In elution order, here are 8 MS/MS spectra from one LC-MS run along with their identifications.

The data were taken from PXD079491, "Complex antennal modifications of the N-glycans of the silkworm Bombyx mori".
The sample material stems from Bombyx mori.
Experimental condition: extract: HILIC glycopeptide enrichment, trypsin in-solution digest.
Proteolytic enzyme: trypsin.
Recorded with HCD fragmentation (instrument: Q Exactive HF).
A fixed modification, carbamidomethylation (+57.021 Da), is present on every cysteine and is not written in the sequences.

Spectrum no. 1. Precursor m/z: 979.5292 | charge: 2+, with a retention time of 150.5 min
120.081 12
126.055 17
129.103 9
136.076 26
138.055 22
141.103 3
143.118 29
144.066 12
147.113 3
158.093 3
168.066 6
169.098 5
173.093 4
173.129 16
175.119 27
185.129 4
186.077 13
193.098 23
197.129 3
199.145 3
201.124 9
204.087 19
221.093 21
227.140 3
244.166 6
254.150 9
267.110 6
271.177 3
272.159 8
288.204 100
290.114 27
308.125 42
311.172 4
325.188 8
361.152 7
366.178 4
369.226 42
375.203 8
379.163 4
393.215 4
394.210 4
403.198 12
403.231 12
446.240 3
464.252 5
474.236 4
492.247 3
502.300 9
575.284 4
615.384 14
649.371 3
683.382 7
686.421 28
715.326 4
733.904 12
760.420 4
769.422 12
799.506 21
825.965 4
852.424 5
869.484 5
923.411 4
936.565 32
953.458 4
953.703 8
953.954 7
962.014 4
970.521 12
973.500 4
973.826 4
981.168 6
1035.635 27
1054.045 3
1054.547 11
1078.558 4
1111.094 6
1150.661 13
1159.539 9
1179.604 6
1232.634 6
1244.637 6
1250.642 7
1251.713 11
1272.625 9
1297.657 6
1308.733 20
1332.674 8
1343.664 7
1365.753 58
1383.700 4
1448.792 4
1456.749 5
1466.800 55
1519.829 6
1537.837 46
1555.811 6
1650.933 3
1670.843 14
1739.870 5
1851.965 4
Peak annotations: 175.119 is y(1), 288.204 is y(2), 403.231 is y(3), 502.300 is y(4), 615.384 is y(5), 686.421 is y(6), 799.506 is y(7), 936.565 is y(8), 1035.635 is y(9), 1150.661 is y(10), 1251.713 is y(11), 1308.733 is y(12), 1365.753 is y(13), 683.382 is y(13)^2, 1466.800 is y(14), 733.904 is y(14)^2, 1537.837 is y(15), 769.422 is y(15)^2, 1650.933 is y(16), 825.965 is y(16)^2, 869.484 is y(17)^2, 221.093 is b(2), 308.125 is b(3), 492.247 is b(5), 923.411 is b(10), 1159.539 is b(12), 1272.625 is b(13), 1343.664 is b(14), 1456.749 is b(15), 1555.811 is b(16), 1670.843 is b(17), 158.093 is y(1)-17, 271.177 is y(2)-17, 1448.792 is y(14)-18, 1519.829 is y(15)-18, 760.420 is y(15)-18^2, 290.114 is b(3)-18, 403.198 is b(4)-18, 474.236 is b(5)-18, 575.284 is b(6)-18, 193.098 is a(2), 464.252 is a(5), 1244.637 is a(13), 970.521 is parent-18^2, 173.093 is int. AT, 173.129 is int. SI-28, 185.129 is int. IA, 201.124 is int. SI, 254.150 is int. SIA-18, 272.159 is int. SIA, 136.076 is imm(Y)
Possible sequences:
1) GYSIATGGTDVHLALVDLR (99%)
Theoretical neutral mass: 1957.0269 Da; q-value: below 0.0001; From protein: Serine hydroxymethyltransferase (692975, Q2F5L3); Residues whose order the peaks leave open: G1-Y2

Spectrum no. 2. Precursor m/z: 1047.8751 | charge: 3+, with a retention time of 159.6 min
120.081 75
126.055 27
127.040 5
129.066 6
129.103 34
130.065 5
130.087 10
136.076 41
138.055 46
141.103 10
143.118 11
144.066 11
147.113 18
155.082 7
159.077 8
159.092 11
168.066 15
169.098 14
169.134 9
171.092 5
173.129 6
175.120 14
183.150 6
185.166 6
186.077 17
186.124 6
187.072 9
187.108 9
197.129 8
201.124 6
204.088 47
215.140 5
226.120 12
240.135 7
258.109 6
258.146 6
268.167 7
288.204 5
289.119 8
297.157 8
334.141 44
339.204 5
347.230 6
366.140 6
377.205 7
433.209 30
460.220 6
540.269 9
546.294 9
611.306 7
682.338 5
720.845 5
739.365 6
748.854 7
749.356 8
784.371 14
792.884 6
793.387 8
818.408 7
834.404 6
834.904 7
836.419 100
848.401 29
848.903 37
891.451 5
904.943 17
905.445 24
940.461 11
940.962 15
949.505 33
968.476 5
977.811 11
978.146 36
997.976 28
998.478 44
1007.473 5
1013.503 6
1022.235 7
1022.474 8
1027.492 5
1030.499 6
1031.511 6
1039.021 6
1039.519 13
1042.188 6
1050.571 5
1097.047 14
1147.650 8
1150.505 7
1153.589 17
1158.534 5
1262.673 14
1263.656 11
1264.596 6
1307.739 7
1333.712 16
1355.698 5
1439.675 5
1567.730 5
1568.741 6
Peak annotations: 147.113 is y(1), 377.205 is y(3), 540.269 is y(4), 611.306 is y(5), 682.338 is y(6), 739.365 is y(7), 836.419 is y(8), 949.505 is y(9), 1147.650 is y(11), 1262.673 is y(12), 1333.712 is y(13), 187.072 is b(2), 334.141 is b(3), 433.209 is b(4), 546.294 is b(5), 1439.675 is b(13), 748.854 is b(14)^2, 1567.730 is b(15), 784.371 is b(15)^2, 848.401 is b(16)^2, 904.943 is b(17)^2, 940.461 is b(18)^2, 997.976 is b(19)^2, 1097.047 is b(21)^2, 1153.589 is b(22)^2, 129.103 is y(1)-18, 130.087 is y(1)-17, 258.146 is y(2)-18, 818.408 is y(8)-18, 159.077 is a(2), 1042.188 is parent-17^3, 129.066 is int. GA, 155.082 is int. PG, 226.120 is int. PGA, 268.167 is int. LPG, 297.157 is int. PGAA, 339.204 is int. LPGA, 460.220 is int. PGAAY, 120.081 is imm(F), 136.076 is imm(Y), 749.356 is b(14)^2 13C, 848.903 is b(16)^2 13C, 905.445 is b(17)^2 13C, 940.962 is b(18)^2 13C, 998.478 is b(19)^2 13C, 1568.741 is b(15) 13C
Possible sequences:
1) DAFVIYQGHHGDVGAQIADVVLPGAAYTEK (99%)
Theoretical neutral mass: 3140.5567 Da; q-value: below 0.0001; From protein: NADH-ubiquinone oxidoreductase 75 kDa subunit, mitochondrial (A0A8R2AP21); Residues whose order the peaks leave open: D1-A2, Y6-V13, T28-E29

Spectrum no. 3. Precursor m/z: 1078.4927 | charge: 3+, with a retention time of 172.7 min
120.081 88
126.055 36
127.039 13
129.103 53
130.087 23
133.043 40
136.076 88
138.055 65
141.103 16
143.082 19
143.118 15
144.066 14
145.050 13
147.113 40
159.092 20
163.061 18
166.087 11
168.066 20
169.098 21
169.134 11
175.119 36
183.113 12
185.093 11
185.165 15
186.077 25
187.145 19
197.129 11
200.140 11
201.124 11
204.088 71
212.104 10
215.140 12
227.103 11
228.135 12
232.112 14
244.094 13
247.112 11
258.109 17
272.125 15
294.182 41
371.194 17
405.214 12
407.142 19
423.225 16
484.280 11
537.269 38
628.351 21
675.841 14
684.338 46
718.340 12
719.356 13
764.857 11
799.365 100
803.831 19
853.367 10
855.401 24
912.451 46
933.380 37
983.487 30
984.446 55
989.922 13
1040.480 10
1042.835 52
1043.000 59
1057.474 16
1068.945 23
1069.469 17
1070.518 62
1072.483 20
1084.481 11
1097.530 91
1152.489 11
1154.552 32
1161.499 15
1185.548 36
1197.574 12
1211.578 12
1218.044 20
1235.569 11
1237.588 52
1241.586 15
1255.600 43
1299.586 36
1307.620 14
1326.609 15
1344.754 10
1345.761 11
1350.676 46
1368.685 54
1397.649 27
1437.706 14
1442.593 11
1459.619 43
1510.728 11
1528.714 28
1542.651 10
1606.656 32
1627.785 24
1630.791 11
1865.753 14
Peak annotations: 147.113 is y(1), 294.182 is y(2), 423.225 is y(3), 537.269 is y(4), 684.338 is y(5), 799.365 is y(6), 912.451 is y(7), 983.487 is y(8), 1070.518 is y(9), 1185.548 is y(10), 1299.586 is y(11), 1459.619 is y(12), 1606.656 is y(13), 803.831 is y(13)^2, 853.367 is y(14)^2, 1865.753 is y(15), 933.380 is y(15)^2, 989.922 is y(16)^2, 143.082 is b(2), 272.125 is b(3), 718.340 is b(7), 855.401 is b(8), 984.446 is b(9), 1097.530 is b(10), 1154.552 is b(11), 1255.600 is b(12), 1368.685 is b(13), 1528.714 is b(14), 764.857 is b(14)^2, 1627.785 is b(15), 1161.499 is b(21)^2, 1218.044 is b(22)^2, 129.103 is y(1)-18, 130.087 is y(1)-17, 405.214 is y(3)-18, 1442.593 is y(12)-17, 1542.651 is y(13)-64, 1237.588 is b(12)-18, 1350.676 is b(13)-18, 675.841 is b(13)-18^2, 1152.489 is b(21)-18^2, 1072.483 is parent-18^3, 187.145 is int. TI-28, 197.129 is int. TI-18, 215.140 is int. TI, 244.094 is int. NE, 247.112 is int. VM[+15.9949], 407.142 is int. CVM[+15.9949], 120.081 is imm(F), 133.043 is imm(C(cam))
Possible sequences:
1) AAEFDALHEIGTICVM[+15.9949]CNDSAIDFNEFK (99%)
Theoretical neutral mass: 3232.4151 Da; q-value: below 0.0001; From protein: Calcium-transporting ATPase (100302733, C7AQP4); Residues whose order the peaks leave open: F4-L7

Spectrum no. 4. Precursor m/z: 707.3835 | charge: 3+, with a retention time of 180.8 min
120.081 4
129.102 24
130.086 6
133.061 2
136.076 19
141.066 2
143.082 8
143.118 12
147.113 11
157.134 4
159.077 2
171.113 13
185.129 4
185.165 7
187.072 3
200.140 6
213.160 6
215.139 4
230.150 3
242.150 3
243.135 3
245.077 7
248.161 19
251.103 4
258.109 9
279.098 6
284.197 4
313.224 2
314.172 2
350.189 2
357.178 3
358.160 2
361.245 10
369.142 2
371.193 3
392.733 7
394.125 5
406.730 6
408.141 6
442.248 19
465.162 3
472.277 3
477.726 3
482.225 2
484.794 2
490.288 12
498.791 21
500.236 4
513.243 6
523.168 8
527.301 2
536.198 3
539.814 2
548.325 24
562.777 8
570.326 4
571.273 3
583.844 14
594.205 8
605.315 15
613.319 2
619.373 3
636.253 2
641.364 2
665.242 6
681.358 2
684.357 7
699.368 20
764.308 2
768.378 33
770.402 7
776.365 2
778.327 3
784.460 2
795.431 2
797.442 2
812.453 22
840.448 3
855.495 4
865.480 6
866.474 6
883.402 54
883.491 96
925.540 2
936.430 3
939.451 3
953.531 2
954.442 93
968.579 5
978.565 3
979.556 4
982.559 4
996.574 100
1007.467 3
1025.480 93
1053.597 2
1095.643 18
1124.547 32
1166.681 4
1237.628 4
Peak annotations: 147.113 is y(1), 248.161 is y(2), 361.245 is y(3), 490.288 is y(4), 605.315 is y(5), 768.378 is y(6), 883.402 is y(7), 954.442 is y(8), 477.726 is y(8)^2, 1025.480 is y(9), 513.243 is y(9)^2, 1124.547 is y(10), 562.777 is y(10)^2, 1237.628 is y(11), 200.140 is b(2), 313.224 is b(3), 570.326 is b(5), 699.368 is b(6), 350.189 is b(6)^2, 812.453 is b(7), 406.730 is b(7)^2, 883.491 is b(8), 442.248 is b(8)^2, 996.574 is b(9), 498.791 is b(9)^2, 1095.643 is b(10), 548.325 is b(10)^2, 1166.681 is b(11), 583.844 is b(11)^2, 129.102 is y(1)-18, 130.086 is y(1)-17, 230.150 is y(2)-18, 472.277 is y(4)-18, 936.430 is y(8)-18, 1007.467 is y(9)-18, 681.358 is b(6)-18, 795.431 is b(7)-17, 865.480 is b(8)-18, 978.565 is b(9)-18, 979.556 is b(9)-17, 539.814 is b(10)-17^2, 784.460 is a(7), 855.495 is a(8), 968.579 is a(9), 143.082 is int. AA, 143.118 is int. VA-28, 157.134 is int. LA-28, 159.077 is int. AD-28, 171.113 is int. VA, 185.129 is int. LA, 185.165 is int. IV-28, 187.072 is int. AD, 213.160 is int. IV, 215.139 is int. IT, 242.150 is int. VAA, 243.135 is int. IE, 245.077 is int. DE, 251.103 is int. DY-28, 258.109 is int. EQ, 279.098 is int. DY, 284.197 is int. AIV, 314.172 is int. ELA, 357.178 is int. VAAD, 358.160 is int. DEI, 371.193 is int. IEQ, 394.125 is int. DYD, 408.141 is int. YDE, 465.162 is int. ADYD, 500.236 is int. IEQE, 523.168 is int. DYDE, 136.076 is imm(Y)
Possible sequences:
1) AKIEQELAIVAADYDEITK (99%)
Theoretical neutral mass: 2119.1049 Da; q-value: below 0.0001; Residues whose order the peaks leave open: A1-K2, E4-Q5

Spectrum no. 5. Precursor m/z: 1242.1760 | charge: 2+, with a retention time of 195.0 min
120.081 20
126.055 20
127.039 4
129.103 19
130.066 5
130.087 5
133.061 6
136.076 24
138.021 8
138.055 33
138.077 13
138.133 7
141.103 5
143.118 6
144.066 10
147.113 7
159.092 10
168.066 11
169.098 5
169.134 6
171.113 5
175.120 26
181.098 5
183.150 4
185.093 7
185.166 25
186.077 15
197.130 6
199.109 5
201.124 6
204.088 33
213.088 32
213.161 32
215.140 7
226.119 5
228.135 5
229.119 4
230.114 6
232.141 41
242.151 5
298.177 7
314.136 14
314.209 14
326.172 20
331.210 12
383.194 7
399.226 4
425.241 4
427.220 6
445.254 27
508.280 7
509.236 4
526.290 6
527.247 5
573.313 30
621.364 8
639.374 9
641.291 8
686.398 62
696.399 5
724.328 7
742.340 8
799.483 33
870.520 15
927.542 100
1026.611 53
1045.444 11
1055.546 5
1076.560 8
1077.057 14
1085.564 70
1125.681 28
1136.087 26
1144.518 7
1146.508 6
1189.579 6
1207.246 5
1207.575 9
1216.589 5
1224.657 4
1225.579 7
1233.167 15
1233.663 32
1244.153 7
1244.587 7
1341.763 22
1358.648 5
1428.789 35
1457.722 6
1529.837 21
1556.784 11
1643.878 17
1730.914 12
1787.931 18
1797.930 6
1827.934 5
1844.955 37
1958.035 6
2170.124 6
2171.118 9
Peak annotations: 175.120 is y(1), 232.141 is y(2), 331.210 is y(3), 445.254 is y(4), 573.313 is y(5), 686.398 is y(6), 799.483 is y(7), 870.520 is y(8), 927.542 is y(9), 1026.611 is y(10), 1125.681 is y(11), 1341.763 is y(13), 1428.789 is y(14), 1529.837 is y(15), 1643.878 is y(16), 1730.914 is y(17), 1787.931 is y(18), 1844.955 is y(19), 1958.035 is y(20), 2170.124 is y(22), 1085.564 is y(22)^2, 1136.087 is y(23)^2, 213.161 is b(2), 314.209 is b(3), 526.290 is b(5), 639.374 is b(6), 696.399 is b(7), 1055.546 is b(11), 1358.648 is b(14), 1457.722 is b(15), 1556.784 is b(16), 1797.930 is b(19), 1827.934 is y(19)-17, 1076.560 is y(22)-18^2, 1077.057 is y(22)-17^2, 508.280 is b(5)-18, 621.364 is b(6)-18, 185.166 is a(2), 1233.167 is parent-18^2, 1233.663 is parent-17^2, 143.118 is int. LG-28, 171.113 is int. LG, 181.098 is int. TP-18, 185.093 is int. PD-28, 197.130 is int. LT-18, 199.109 is int. TP, 201.124 is int. DL-28, 213.088 is int. PD, 215.140 is int. LT, 228.135 is int. LGG, 229.119 is int. DL, 242.151 is int. LQ, 314.136 is int. TPD, 326.172 is int. PDL, 383.194 is int. PDLG, 427.220 is int. LTPD, 527.247 is int. PDLGGS, 2171.118 is y(22) 13C
Possible sequences:
1) VLTPDLGGSNTSTDVVGAILQNVGR (99%)
Theoretical neutral mass: 2482.3027 Da; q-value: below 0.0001; From protein: Isocitrate dehydrogenase (100329146, D2Y061); Residues whose order the peaks leave open: V1-L2, P4-D5, T13-D14

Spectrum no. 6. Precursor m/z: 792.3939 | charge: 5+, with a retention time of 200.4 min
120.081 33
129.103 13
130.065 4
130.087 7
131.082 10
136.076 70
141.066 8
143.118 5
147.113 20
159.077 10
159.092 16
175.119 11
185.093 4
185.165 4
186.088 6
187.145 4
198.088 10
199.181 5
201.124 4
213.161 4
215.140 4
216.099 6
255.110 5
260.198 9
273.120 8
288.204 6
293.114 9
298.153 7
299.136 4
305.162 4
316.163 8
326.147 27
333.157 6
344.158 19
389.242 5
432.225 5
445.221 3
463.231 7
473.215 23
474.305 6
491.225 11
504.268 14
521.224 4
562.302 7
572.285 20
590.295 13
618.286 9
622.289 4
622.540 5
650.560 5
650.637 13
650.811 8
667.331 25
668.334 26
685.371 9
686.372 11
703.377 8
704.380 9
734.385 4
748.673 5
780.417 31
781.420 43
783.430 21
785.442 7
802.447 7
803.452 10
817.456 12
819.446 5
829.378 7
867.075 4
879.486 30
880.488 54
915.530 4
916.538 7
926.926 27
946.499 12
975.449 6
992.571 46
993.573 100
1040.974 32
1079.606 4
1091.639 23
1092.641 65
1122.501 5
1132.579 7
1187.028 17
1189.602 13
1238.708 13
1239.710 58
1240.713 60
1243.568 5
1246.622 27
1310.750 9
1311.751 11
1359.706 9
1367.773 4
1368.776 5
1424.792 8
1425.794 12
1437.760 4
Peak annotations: 175.119 is y(1), 288.204 is y(2), 474.305 is y(4), 817.456 is y(7), 946.499 is y(8), 1132.579 is y(9), 1189.602 is y(10), 1246.622 is y(11), 1359.706 is y(12), 926.926 is b(17)^2, 618.286 is b(17)^3, 975.449 is b(18)^2, 650.637 is b(18)^3, 1040.974 is b(19)^2, 1122.501 is b(20)^2, 748.673 is b(20)^3, 1187.028 is b(21)^2, 1243.568 is b(22)^2, 829.378 is b(22)^3, 867.075 is b(23)^3, 136.076 is imm(Y), 159.092 is imm(W)
Possible sequences:
1) GPHNCHVSLTTHPAEVDPMYEIIIGGWENTQSVIR (90%)
Theoretical neutral mass: 3956.8938 Da; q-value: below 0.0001; From protein: Farnesoic acid O-methyl transferase domain-containing protein (A0A8R2ALF6); Residues whose order the peaks leave open: G1-D17, N29-Q31, S32-V33
Likely also present: GTGGAFVLVLYDEIK (2+, m/z 791.44): 147.113 is y(1), 159.077 is b(2), 216.099 is b(3), 260.198 is y(2), 273.120 is b(4), 344.158 is b(5), 389.242 is y(3), 491.225 is b(6), 504.268 is y(4), 590.295 is b(7), 667.331 is y(5), 703.377 is b(8), 780.417 is y(6), 802.447 is b(9), 879.486 is y(7), 915.530 is b(10), 992.571 is y(8), 1091.639 is y(9), 1238.708 is y(10)

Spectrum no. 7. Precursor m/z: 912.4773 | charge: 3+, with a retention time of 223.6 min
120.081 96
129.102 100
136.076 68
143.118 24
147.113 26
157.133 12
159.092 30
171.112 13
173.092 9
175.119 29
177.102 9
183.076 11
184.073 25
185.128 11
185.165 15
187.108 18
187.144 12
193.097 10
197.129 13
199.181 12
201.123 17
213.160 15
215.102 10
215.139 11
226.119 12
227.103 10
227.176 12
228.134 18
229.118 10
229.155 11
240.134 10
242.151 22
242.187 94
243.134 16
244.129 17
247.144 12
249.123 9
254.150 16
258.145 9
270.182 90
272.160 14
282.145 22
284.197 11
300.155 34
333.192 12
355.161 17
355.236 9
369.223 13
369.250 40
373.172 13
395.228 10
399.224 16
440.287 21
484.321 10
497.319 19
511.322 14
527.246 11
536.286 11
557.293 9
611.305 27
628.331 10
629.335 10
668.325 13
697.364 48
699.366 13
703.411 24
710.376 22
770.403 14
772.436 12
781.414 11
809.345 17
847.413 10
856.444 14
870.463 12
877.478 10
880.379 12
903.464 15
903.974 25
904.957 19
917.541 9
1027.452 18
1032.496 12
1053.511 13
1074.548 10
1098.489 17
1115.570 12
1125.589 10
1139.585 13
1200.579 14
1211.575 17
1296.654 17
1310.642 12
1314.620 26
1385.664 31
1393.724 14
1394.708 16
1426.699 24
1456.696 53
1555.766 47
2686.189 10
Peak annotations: 147.113 is y(1), 333.192 is y(2), 809.345 is y(6), 880.379 is y(7), 1027.452 is y(8), 1098.489 is y(9), 1211.575 is y(10), 1310.642 is y(11), 215.102 is b(2), 373.172 is b(4), 557.293 is b(6), 628.331 is b(7), 699.366 is b(8), 770.403 is b(9), 129.102 is y(1)-18, 355.161 is b(4)-18, 187.108 is a(2), 120.081 is imm(F), 159.092 is imm(W)
Possible sequences:
1) DVSALAAAAVEAALTAVLAFACCGVWK (99%)
Theoretical neutral mass: 2734.3822 Da; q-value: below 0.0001; From protein: Uncharacterized protein (A0A8R2LX12); Residues whose order the peaks leave open: D1-V2, S3-A4, L5-A6, V10-A16, C22-V25

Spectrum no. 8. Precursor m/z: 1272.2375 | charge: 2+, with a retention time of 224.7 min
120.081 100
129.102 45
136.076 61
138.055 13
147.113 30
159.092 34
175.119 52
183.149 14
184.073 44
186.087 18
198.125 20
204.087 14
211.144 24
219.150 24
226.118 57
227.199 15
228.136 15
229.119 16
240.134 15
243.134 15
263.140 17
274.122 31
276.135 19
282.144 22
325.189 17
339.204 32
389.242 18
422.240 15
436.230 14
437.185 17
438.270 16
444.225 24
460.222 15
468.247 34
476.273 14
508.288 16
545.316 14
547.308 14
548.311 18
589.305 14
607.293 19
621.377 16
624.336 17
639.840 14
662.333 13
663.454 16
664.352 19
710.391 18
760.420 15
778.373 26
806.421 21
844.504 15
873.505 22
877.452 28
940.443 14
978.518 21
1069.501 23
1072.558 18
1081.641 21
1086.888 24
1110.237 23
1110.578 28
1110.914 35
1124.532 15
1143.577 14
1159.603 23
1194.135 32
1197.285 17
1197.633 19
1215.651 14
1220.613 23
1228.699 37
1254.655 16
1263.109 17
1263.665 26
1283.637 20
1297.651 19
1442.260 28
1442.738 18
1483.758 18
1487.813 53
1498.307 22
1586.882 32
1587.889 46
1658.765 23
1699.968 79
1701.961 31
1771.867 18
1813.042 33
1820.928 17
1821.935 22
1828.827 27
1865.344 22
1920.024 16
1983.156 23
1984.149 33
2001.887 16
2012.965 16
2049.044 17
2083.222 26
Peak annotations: 175.119 is y(1), 508.288 is y(4), 621.377 is y(5), 1081.641 is y(9), 1228.699 is y(10), 1487.813 is y(12), 1586.882 is y(13), 1699.968 is y(14), 1813.042 is y(15), 1983.156 is y(17), 276.135 is b(2), 844.504 is b(8), 444.225 is b(4)-18, 120.081 is imm(F), 1587.889 is y(13) 13C, 1984.149 is y(17) 13C
Possible sequences:
1) FQSVVGLILVCVFFSLLLSVFR (99%)
Theoretical neutral mass: 2542.4386 Da; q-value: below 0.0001; From protein: Tumor suppressor candidate 3 (A0A8R2M0A9); Residues whose order the peaks leave open: F1-Q2, S3-V5, G6-L7, C11-V12, F14-L17, S19-F21